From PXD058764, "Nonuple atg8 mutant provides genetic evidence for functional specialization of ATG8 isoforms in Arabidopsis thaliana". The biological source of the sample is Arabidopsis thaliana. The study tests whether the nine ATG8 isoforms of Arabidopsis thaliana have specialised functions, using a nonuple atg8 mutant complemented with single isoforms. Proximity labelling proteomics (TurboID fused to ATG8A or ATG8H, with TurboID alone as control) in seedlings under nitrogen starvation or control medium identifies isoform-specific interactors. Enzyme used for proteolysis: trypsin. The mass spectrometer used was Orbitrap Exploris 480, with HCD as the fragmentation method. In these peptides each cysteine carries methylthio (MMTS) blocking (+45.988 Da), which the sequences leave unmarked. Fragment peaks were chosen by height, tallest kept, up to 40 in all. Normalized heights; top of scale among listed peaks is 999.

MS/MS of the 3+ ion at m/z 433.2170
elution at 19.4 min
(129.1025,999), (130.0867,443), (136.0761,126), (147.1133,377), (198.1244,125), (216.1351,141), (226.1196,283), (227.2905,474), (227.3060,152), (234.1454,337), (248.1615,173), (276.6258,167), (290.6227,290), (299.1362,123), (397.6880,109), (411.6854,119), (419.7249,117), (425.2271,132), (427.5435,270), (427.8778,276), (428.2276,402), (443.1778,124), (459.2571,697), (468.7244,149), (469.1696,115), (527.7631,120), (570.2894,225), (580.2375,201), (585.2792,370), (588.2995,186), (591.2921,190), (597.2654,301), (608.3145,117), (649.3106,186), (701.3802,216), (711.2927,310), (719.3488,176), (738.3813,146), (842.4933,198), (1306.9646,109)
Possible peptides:
1) KDSEHLEPQSK [near certain]
Calculated mass: 1296.6310 Da; Share of listed intensity explained: 66%; Residues whose order the peaks leave open: S3-E4
Peak annotations:
129.1025 → y1-H2O
459.2571 → y4
130.0867 → y1-NH3
147.1133 → y1
585.2792 → y10^2
234.1454 → y2
597.2654 → b5
290.6227 → b5-NH3^2
226.1196 → b2-H2O
427.8778 → precursor-NH3^3 isotope
427.5435 → precursor-NH3^3
570.2894 → y5-H2O
701.3802 → y6
580.2375 → b5-NH3
588.2995 → y5
468.7244 → b8^2
216.1351 → a2
443.1778 → b4-NH3
299.1362 → b5^2
527.7631 → y9^2
411.6854 → b7-NH3^2
419.7249 → y7^2
469.1696 → int(DSEH)